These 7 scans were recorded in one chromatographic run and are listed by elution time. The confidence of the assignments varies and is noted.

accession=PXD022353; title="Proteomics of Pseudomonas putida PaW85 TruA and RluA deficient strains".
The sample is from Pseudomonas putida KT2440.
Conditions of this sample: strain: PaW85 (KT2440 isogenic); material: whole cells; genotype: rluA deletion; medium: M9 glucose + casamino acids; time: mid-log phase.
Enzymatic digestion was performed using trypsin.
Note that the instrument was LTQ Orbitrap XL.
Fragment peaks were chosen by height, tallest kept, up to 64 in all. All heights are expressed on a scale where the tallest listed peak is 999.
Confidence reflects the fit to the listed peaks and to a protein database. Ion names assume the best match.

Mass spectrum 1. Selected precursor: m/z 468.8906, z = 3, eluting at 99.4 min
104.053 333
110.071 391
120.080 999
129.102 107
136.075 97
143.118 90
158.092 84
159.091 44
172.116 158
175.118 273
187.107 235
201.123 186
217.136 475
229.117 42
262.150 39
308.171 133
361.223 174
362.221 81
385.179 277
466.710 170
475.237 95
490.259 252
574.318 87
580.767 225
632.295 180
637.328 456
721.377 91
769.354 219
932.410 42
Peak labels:
* 217.136 = a(2)
* 110.071 = imm(H)
* 104.053 = imm(M)
* 385.179 = y(7)^2
* 175.118 = y(1)
* 580.767 = y(10)^2
* 769.354 = y(7)
* 201.123 = internal LD-28
* 632.295 = y(6)
* 466.710 = y(8)^2
* 136.075 = imm(Y)
* 158.092 = y(1)-17
* 229.117 = internal LD
* 932.410 = y(8)
Suggested sequence: MLDIYHEDAAAR
Certainty: highly likely, 90%
Modifications: none
Elemental formula: C60H93N17O20S
Theoretical neutral mass: 1403.6503 Da

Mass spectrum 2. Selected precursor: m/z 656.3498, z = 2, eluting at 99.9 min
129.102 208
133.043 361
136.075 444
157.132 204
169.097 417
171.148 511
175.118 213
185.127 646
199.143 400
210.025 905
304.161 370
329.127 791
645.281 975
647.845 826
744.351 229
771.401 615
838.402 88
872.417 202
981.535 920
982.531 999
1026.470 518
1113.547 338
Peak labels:
* 645.281 = y(5)
* 171.148 = a(2)
* 199.143 = b(2)
* 304.161 = y(2)
* 1113.547 = y(10)
* 744.351 = y(6)
* 175.118 = y(1)
* 872.417 = y(7)
Suggested sequence: VVAGLQVPEDER
Certainty: almost certain, 99%
Modifications: none
Elemental formula: C56H94N16O20
Theoretical neutral mass: 1310.6830 Da

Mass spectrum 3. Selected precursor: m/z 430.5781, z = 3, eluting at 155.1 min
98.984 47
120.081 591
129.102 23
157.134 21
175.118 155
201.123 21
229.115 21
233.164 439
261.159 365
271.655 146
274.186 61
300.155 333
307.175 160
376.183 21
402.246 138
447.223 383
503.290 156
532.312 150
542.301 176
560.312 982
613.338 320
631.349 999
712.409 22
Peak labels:
* 631.349 = y(6)
* 560.312 = b(5)
* 120.081 = imm(F)
* 233.164 = a(2)
* 447.223 = b(4)
* 261.159 = b(2)
* 300.155 = internal LAD
* 613.338 = y(6)-18
* 542.301 = b(5)-18
* 307.175 = y(6)-18^2
* 503.290 = y(4)
* 175.118 = y(1)
* 532.312 = a(5)
* 271.655 = y(5)-18^2
* 402.246 = y(3)
* 274.186 = y(2)
* 712.409 = b(7)-18
Suggested sequence: FLADLVAGTQVR
Certainty: almost certain, 99%
Modifications: none
Elemental formula: C58H96N16O17
Theoretical neutral mass: 1288.7139 Da

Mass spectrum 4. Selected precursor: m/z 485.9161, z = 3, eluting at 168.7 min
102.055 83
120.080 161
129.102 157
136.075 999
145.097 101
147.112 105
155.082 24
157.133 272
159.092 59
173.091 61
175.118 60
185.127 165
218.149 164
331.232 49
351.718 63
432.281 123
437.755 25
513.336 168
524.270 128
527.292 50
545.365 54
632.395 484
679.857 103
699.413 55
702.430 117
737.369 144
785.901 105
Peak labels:
* 136.075 = imm(Y)
* 632.395 = y(6)
* 157.133 = internal LA-28
* 185.127 = internal LA
* 218.149 = y(2)
* 120.080 = imm(F)
* 129.102 = y(1)-18
* 432.281 = y(4)
* 147.112 = y(1)
* 145.097 = a(2)
* 102.055 = imm(E)
* 173.091 = b(2)
* 545.365 = y(5)
* 331.232 = y(3)
* 437.755 = y(8)-18^2
* 155.082 = b(2)-18
Suggested sequence: ATEFDPYSLTLAK
Certainty: almost certain, 99%
Modifications: none
Elemental formula: C67H102N14O22
Theoretical neutral mass: 1454.7293 Da

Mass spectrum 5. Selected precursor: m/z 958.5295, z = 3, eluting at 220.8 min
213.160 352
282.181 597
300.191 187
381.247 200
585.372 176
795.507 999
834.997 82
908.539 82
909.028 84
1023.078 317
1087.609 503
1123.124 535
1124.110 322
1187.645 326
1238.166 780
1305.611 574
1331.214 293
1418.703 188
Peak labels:
* 795.507 = y(7)
* 1238.166 = y(22)^2
* 282.181 = b(3)-18
* 1123.124 = y(20)^2
* 1087.609 = y(19)^2
* 213.160 = b(2)
* 1187.645 = y(21)^2
* 1023.078 = y(18)^2
* 1331.214 = y(24)^2
* 381.247 = b(4)-18
* 300.191 = b(3)
* 585.372 = y(5)
* 834.997 = y(15)^2
* 908.539 = y(16)^2
Suggested sequence: VLSVTEAEQTFTFQGIQAKPLPSLLR
Certainty: highly likely, 90%
Modifications: none
Elemental formula: C131H213N33O39
Theoretical neutral mass: 2872.5698 Da

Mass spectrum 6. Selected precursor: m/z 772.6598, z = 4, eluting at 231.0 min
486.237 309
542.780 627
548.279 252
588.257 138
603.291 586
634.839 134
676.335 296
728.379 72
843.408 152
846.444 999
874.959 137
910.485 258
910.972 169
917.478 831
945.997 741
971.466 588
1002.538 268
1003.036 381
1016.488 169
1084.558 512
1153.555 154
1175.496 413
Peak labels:
* 945.997 = y(17)^2
* 542.780 = b(9)^2
* 971.466 = b(8)
* 603.291 = y(5)
* 1084.558 = b(9)
* 1003.036 = y(18)^2 isotope
* 486.237 = b(8)^2
* 1002.538 = y(18)^2
* 910.485 = y(16)^2
* 1016.488 = y(9)
* 1153.555 = y(10)
* 843.408 = b(7)
* 874.959 = y(15)^2
* 634.839 = b(11)^2
* 728.379 = b(6)
Suggested sequence: RPQFAQDQLIAALQIIQHGDIQPEAMR
Certainty: more likely than not, 80%
Close rivals: RPQFAQDQLIAALQILQHGDIQPEAMR, less likely, 10%
Apparently also in the isolation window: TQQSTEEIEELIAGLQSGTQR, 3+, precursor 773.39. Ions: y(5) 548.279, y(6) 676.335, y(8) 846.444, y(9) 917.478

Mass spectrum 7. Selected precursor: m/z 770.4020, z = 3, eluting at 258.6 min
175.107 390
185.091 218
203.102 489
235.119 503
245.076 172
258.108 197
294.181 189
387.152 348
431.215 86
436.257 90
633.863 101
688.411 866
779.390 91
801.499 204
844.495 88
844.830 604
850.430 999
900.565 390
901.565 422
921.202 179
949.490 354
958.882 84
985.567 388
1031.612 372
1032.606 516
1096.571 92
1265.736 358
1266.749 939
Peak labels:
* 850.430 = y(8)
* 949.490 = y(9)
* 387.152 = b(4)
* 258.108 = b(3)
* 294.181 = y(2)
* 1096.571 = y(10)
* 779.390 = y(7)
* 436.257 = y(4)
Suggested sequence: AADEIQKLTDKFVAEVDAAFK
Certainty: highly likely, 90%
Modifications: none
Elemental formula: C104H165N25O34
Theoretical neutral mass: 2308.1951 Da